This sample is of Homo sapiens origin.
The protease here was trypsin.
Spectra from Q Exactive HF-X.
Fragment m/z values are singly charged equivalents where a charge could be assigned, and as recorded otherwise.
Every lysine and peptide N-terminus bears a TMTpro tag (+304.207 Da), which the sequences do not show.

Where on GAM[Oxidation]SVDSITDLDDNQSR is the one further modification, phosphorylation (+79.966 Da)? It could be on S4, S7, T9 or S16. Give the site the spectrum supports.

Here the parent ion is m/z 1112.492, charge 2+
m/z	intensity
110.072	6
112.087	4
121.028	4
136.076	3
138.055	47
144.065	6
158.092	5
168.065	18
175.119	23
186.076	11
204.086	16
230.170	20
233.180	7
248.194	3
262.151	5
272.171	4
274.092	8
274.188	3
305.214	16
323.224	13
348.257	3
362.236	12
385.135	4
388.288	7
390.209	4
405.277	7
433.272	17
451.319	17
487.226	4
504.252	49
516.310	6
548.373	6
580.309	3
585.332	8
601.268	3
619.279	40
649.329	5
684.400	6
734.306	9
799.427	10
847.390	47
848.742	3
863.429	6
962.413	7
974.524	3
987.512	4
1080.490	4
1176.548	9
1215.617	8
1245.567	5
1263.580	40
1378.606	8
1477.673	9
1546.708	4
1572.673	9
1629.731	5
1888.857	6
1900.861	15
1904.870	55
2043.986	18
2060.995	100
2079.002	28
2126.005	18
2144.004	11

The modification must be on S4, not on S7, to fit y11 at 1263.580, y12 at 1378.606 and y13 at 1477.673. A modification at S4 accounts for y10 at 1176.548, y11 at 1263.580 and y13 at 1477.673, whereas one at T9 does not. Placement on S4 fits y4 at 504.252, y7 at 847.390 and y11 at 1263.580; placement on S16 does not. Site: S4. Peptide: GAM[Oxidation]S[Phospho]VDSITDLDDNQSR.

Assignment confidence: 0.99
Assigned peaks:
y4	504.252
y7	847.390
y11	1263.580
y5	619.279
y1	175.119
b2	433.272
whole tag	305.214
b1	362.236
y10	1176.548
y6	734.306
y13	1477.673
y12	1378.606
a2	405.277
y8	962.413
b6-H3PO4	863.429
b3-CH4SO	516.310
y2	262.151
b4-H3PO4	649.329
y11-H2O	1245.567
y1-NH3	158.092
y4-NH3	487.226
parent-CH4SO^2	1080.490
y3	390.209
y14-H3PO4	1546.708
immonium R-NH3	112.087
y5-H2O	601.268
b3	580.309